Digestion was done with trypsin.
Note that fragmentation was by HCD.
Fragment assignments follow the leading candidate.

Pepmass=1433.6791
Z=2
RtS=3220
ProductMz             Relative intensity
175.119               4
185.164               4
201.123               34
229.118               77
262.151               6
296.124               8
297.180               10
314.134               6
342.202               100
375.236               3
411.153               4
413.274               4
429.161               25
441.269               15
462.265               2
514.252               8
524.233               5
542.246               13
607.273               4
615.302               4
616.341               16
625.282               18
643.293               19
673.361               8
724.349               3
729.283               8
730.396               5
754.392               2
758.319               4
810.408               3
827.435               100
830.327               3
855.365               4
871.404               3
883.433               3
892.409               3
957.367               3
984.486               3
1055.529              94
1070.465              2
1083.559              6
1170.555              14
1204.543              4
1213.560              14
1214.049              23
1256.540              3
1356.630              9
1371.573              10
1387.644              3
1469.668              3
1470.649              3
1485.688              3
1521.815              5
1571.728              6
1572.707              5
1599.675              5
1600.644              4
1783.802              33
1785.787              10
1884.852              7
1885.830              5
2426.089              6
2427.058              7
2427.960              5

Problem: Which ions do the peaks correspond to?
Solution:
175.119: y1
201.123: a2
229.118: b2
262.151: y2
296.124: PSE-H2O internal
314.134: PSE internal
342.202: b3
375.236: y3
413.274: a4
429.161: PSED internal
441.269: b4
462.265: y4
542.246: PSEDL internal
616.341: y6
643.293: PSEDLT internal
673.361: y7
729.283: PDSQWD internal
754.392: b7
810.408: y9-NH3
827.435: y9
892.409: y17²⁺
1055.529: y11
1083.559: b10
1170.555: y12
1204.543: y23-H2O²⁺
1213.560: y23²⁺
1356.630: y13
1571.728: y15
1783.802: y17
1884.852: y18
2426.089: y23

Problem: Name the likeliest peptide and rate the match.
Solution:
1. DILVPSEDLTPDSQWDPMPGGPGSLSR [99%]